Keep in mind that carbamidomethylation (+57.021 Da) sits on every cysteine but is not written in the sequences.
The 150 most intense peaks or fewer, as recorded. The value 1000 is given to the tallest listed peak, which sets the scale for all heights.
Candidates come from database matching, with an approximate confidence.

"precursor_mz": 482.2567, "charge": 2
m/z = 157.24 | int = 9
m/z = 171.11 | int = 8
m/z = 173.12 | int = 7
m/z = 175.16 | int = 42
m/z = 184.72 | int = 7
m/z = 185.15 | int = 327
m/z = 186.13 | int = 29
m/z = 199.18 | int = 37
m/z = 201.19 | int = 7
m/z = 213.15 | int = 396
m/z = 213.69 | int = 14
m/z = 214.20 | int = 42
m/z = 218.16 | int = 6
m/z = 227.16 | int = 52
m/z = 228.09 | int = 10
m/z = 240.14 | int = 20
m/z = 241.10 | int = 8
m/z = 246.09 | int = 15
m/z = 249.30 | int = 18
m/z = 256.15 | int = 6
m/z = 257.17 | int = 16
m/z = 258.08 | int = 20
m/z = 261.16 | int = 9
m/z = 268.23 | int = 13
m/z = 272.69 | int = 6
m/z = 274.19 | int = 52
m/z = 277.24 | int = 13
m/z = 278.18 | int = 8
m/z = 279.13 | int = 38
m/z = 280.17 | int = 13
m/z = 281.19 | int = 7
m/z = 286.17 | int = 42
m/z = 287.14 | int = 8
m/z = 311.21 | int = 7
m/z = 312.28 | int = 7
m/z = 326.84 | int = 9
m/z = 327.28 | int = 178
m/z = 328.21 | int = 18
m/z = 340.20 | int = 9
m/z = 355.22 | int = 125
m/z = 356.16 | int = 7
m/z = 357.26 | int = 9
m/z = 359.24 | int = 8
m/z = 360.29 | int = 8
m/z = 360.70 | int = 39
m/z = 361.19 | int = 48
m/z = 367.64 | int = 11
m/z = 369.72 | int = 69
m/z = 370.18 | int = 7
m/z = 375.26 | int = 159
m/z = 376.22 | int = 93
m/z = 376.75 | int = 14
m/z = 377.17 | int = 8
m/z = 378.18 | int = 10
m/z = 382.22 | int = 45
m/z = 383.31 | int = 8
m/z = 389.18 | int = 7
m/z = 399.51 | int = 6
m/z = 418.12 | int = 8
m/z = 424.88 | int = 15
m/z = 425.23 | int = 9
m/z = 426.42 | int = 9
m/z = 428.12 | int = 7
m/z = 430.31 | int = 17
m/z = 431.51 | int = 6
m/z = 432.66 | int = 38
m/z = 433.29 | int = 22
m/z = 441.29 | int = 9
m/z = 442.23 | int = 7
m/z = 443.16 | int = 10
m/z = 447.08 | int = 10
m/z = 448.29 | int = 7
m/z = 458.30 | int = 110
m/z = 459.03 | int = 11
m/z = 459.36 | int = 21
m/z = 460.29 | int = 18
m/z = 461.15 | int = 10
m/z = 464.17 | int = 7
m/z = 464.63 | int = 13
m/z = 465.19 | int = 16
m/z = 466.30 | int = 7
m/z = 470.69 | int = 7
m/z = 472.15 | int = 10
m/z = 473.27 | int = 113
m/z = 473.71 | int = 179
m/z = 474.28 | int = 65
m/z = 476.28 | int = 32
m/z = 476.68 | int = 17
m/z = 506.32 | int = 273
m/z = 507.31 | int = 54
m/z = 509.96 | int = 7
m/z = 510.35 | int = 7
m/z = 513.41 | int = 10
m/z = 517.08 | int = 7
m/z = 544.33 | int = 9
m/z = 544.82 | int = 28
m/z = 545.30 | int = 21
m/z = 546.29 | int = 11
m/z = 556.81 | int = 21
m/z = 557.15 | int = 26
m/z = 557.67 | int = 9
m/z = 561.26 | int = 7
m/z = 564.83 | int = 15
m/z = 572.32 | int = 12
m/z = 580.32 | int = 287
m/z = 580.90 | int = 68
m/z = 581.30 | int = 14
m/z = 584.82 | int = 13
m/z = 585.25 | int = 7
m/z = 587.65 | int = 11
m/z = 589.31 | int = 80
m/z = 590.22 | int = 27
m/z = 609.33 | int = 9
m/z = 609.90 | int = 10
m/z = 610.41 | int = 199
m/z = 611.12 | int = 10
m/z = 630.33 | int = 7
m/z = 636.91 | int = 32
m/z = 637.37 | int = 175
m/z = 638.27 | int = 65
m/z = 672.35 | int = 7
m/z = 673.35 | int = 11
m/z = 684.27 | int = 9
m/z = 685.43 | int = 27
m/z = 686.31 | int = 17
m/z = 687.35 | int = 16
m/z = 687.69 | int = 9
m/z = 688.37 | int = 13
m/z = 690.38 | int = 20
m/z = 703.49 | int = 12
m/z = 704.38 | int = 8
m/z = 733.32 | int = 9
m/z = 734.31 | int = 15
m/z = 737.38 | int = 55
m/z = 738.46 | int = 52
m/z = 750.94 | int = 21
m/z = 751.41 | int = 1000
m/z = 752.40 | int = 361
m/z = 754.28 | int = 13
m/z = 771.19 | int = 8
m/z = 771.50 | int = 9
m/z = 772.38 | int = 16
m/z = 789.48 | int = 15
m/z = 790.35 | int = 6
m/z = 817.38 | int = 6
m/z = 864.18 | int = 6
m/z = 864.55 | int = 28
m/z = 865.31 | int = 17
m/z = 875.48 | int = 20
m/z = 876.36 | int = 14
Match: VLNMMTVR
Probability: 0.99
Competing matches: none close
Calculated mass: 962.5041 Da | Precursor mass error: -5.5 ppm | Explained intensity: 54% | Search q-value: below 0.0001 | Neutral mass: 962.499 Da
Assignments: 175.16 y1, 274.19 y2, 375.26 y3, 506.32 y4, 637.37 y5, 751.41 y6, 864.55 y7, 213.15 b2, 327.28 b3, 458.30 b4, 589.31 b5, 690.38 b6, 185.15 a2, 473.27 precursor-H2O++, 507.31 y4 13C, 590.22 b5 13C, 638.27 y5 13C, 752.40 y6 13C

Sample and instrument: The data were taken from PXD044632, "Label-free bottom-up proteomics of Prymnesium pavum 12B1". Origin (species): Prymnesium parvum. Recorded for this sample: strain: 12B1; material: lyophilized cell pellet; extract: tryptic peptides (urea/SDS lysate). Protease used: trypsin. MS instrument: Orbitrap Fusion | fragmentation: CID. Fragment tolerance: 0.5 m/z.